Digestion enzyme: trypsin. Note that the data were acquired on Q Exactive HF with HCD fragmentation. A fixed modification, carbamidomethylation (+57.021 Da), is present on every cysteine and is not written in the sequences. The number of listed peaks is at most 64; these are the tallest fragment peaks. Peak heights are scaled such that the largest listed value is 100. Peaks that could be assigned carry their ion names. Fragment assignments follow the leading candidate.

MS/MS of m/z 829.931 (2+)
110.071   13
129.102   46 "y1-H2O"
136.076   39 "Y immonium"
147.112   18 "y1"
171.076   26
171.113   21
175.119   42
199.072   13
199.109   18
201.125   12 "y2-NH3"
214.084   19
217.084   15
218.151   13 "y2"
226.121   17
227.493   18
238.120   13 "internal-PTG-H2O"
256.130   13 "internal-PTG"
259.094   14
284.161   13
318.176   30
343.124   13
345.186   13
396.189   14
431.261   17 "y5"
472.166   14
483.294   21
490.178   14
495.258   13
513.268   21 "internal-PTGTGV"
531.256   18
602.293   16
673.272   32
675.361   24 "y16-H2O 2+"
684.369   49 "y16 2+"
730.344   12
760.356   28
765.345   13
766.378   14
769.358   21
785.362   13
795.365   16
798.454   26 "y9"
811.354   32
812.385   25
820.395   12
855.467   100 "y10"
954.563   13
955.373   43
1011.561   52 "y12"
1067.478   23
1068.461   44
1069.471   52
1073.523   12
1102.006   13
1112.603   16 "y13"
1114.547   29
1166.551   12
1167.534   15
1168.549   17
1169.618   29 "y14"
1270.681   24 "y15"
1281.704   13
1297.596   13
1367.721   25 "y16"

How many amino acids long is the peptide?
Peptide length = 19 residues.

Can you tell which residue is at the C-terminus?
That is lysine (K).

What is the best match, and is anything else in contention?
AGYPTGTGVGPQAAAAAAK
Certainty: 0.99